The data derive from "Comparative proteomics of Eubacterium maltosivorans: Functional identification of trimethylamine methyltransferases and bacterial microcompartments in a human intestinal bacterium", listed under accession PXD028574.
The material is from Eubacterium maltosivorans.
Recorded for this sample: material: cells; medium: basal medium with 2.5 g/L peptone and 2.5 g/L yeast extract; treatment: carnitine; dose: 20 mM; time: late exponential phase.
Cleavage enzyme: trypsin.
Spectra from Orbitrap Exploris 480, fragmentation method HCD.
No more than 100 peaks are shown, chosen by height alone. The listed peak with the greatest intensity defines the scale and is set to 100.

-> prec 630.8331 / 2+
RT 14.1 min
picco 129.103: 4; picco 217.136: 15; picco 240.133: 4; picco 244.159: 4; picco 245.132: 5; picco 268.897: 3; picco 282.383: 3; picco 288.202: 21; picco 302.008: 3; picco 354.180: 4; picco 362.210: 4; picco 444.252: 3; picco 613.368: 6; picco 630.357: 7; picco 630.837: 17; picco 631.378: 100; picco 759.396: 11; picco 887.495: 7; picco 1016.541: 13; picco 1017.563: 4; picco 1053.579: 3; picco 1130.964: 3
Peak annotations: y2 +IR at 288.202 | y6 at 759.396 | y7 +K at 887.495 | y7 2+ at 444.252 | y8 +E at 1016.541 | b2 +MI at 245.132 | a2 at 217.136 | p 2+ at 630.837
Match: MIEKENLDIR [very likely, 90%]
Elemental formula: C53H93N15O18S
Calculated mass: 1259.6544 Da
Bonds covered: 4 of 9
Protein's organism: Eubacterium maltosivorans
Residues whose order the peaks leave open: M1-I2, E5-D8, I9-R10